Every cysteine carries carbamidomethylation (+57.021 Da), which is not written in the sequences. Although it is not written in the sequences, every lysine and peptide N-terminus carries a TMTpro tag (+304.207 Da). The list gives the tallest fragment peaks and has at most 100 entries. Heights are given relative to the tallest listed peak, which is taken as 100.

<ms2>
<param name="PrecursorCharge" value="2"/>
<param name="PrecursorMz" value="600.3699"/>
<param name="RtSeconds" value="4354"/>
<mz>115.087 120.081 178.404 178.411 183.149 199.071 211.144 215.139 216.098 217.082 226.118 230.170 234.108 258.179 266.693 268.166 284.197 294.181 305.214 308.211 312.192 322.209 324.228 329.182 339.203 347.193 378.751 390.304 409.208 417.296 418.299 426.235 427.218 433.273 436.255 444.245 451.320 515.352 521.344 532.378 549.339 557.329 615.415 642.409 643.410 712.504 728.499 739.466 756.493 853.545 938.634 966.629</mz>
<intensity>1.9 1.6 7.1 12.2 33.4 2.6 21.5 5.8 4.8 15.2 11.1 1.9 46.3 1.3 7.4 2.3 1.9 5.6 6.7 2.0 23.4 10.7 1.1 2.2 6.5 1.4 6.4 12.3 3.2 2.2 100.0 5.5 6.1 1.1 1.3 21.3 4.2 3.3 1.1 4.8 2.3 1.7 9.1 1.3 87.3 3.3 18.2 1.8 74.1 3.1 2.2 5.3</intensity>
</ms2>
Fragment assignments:
int LP-28	183.15
int LP	211.14
int IT	215.14
y2-18	216.10
y2-17	217.08
int PQ	226.12
y2	234.11
int PIT-18	294.18
whole tag	305.21
int PIT	312.19
int LPI	324.23
y3-18	329.18
int PQL	339.20
y3	347.19
a1	390.30
b1	418.30
y4-18	426.24
y4-17	427.22
int PQLP	436.26
y4	444.25
b2	515.35
int PQLPI	549.34
y5	557.33
a3	615.42
b3	643.41
a4	728.50
b4-17	739.47
b4	756.49
b5	853.55
a6	938.63
b6	966.63
Potential peptides:
* LPQLPITN - confident, 99%
Calculated mass: 1198.7246 Da
Mass error: +0.5 ppm
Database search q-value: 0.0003
Protein match: Filamin-A (FLNA, P21333)
Protein's organism: Homo sapiens
Precursor neutral mass: 1198.725 Da
Peptide ends: one end was not made by the enzyme

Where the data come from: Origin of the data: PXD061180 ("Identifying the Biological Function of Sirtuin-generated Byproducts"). The sample was prepared from Homo sapiens. The peptides result from digestion with trypsin. Instrument = Orbitrap Fusion Lumos; fragmentation = HCD.